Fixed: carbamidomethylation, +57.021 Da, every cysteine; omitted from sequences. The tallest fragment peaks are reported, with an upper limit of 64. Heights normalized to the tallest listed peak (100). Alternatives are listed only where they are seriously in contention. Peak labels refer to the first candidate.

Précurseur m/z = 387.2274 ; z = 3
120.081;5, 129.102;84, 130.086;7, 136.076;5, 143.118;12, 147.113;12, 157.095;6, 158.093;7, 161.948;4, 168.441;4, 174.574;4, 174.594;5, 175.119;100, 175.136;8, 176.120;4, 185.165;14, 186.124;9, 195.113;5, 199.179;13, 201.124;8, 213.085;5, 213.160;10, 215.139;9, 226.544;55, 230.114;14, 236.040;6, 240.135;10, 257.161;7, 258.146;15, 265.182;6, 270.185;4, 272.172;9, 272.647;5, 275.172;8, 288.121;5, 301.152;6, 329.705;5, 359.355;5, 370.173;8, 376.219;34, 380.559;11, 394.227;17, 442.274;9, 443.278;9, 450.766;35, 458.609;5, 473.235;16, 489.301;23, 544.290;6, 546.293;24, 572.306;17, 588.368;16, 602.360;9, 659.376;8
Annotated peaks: y(1) = 147.113; y(2) = 275.172; y(3) = 376.219; y(4) = 489.301; y(5) = 588.368; b(2) = 186.124; b(3) = 301.152; b(5) = 473.235; b(6) = 572.306; y(1)-H2O = 129.102; y(1)-NH3 = 130.086; y(2)-H2O = 257.161; y(2)-NH3 = 258.146; internal DTA = 288.121
Peptide: GKDTAVVITQK (near certain, 99%)
PTMs: none
Calculated mass: 1158.6608 Da
Bond coverage: 8 of 10
Observed mass: 1158.660 Da
Stretches of unproven order: G1-K2, T4-A5

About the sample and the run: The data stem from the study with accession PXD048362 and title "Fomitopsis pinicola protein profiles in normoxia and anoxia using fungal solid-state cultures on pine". Sampled organism(s): Fomitopsis pinicola. Digestion of the proteins employed trypsin. The experiment used Orbitrap Exploris 480 as its mass spectrometer.